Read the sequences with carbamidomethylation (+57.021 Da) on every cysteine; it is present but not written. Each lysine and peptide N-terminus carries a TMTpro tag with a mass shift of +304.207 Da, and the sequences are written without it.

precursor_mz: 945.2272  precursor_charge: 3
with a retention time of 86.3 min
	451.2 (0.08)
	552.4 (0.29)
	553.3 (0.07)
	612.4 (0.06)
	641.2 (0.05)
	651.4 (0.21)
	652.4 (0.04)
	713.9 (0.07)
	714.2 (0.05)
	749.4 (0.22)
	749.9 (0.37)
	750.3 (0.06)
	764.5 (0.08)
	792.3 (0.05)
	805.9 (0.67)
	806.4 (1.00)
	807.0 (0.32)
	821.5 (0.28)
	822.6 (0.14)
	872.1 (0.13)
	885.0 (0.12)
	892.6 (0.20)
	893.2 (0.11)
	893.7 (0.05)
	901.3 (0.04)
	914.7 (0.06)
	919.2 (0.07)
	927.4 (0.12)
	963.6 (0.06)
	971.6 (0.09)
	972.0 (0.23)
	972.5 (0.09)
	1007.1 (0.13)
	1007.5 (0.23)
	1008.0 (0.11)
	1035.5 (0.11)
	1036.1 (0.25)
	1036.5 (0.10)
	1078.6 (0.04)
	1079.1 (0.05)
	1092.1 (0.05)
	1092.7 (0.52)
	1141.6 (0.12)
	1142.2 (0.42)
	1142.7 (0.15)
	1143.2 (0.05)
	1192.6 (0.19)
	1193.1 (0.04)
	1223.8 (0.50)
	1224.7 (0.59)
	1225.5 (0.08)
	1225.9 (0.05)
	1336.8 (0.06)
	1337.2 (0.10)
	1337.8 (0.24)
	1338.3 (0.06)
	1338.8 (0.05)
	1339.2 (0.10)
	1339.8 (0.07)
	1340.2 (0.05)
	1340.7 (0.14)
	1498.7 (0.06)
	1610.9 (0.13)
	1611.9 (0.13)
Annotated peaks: 451.2 y1 +K | 552.4 y2 +T | 651.4 y3 +V | 764.5 y4 +L | 821.5 y5 +G | 892.6 y6 +A | 1223.8 y9 +PYA | 612.4 y9(2+) | 1336.8 y10 +L | 713.9 b8(2+) | 749.9 b9(2+) +A | 1610.9 b10 +L | 806.4 b10(2+) | 972.0 b13(2+) +PYA | 1007.5 b14(2+) +A | 1036.1 b15(2+) +G | 1092.1 b16(2+) +L | 1141.6 b17(2+) +V | 553.3 y2 13C | 652.4 y3 13C | 822.6 y5 13C | 1611.9 b10 13C
Likeliest peptide: EGGKPTTFALPYAAGLVTK
Confidence: 0.99
Molecular formula: C113[13C]21H216N24[15N]6O35 | Calculated mass: 2832.6571 Da | Precursor mass error: +0.9 ppm | Share of listed intensity explained: 44% | Protein match: Ferric iron ABC transporter, iron-binding protein (KY5_2996c, A0A291Q9A5) | Location: 261-279 | Organism: Streptomyces formicae

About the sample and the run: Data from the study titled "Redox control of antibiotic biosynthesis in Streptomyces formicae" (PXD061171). Biological source: Streptomyces formicae. Sample conditions: material: whole-cell biomass; medium: SFM agar; time: 5 days growth. Digestion: trypsin. Fragmentation was carried out by CID, with Orbitrap Eclipse as the instrument. Fragment tolerance: 0.5 m/z.